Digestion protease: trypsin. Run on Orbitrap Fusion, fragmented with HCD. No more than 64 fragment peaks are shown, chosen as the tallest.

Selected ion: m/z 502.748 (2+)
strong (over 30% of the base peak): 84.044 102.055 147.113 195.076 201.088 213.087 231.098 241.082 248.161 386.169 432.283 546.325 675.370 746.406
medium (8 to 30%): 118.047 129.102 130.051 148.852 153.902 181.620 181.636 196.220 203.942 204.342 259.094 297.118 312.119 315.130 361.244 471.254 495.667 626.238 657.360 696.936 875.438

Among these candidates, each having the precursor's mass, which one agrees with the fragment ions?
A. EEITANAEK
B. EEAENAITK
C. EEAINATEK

B
Count of matched b and y ions: 4 for A, 9 for B and 5 for C.

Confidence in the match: 0.99
Labelled peaks: 84.044 imm(E-H2O), 102.055 a_1, 129.102 y_1-H2O, 147.113 y_1, 201.088 int. EA, 231.098 a_2, 241.082 b_2-H2O, 248.161 y_2, 259.094 b_2, 297.118 int. AEN-H2O, 312.119 b_3-H2O, 315.130 int. AEN, 361.244 y_3, 386.169 int. AENA, 432.283 y_4, 546.325 y_5, 626.238 b_6-H2O, 657.360 y_6-H2O, 675.370 y_6, 746.406 y_7, 875.438 y_8